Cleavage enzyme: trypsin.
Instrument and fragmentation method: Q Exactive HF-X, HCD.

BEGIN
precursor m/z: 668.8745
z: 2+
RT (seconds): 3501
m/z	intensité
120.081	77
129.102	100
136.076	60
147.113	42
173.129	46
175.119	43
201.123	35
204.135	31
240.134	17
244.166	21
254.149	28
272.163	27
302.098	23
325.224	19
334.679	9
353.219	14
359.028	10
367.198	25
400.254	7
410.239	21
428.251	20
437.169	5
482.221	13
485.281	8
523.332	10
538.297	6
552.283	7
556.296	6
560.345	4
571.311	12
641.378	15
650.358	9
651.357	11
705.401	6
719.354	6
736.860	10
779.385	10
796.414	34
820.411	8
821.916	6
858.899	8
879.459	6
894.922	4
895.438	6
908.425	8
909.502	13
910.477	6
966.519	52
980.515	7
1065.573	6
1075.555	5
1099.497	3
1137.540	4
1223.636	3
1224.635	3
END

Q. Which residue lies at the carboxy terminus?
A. Arginine, symbol R.

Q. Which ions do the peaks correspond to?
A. y1 +R (175.119), y5 (571.311), y6 2+ +P (334.679), y7 +Q (796.414), y8 +L (909.502), y9 +G (966.519), y12 +GTV (1223.636), b3 +IGT (272.163), b5 +VG (428.251), b11 (1065.573), y7-NH3 (779.385), b3-H2O (254.149), b4-H2O (353.219), b5-H2O (410.239), b6-H2O (523.332), a3 (244.166), a5 (400.254), y12 13C (1224.635)

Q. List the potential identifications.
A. IGTVGLQPPAMPR 99%

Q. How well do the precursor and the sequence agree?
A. Computed m/z 668.8739, giving +0.9 ppm error.

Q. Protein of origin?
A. Histone acetyltransferase (Kat7, A0AA74KSS6), residues 17 to 29.

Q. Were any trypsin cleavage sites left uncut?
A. No missed cleavages.

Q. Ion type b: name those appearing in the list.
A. b3, b5 and b11.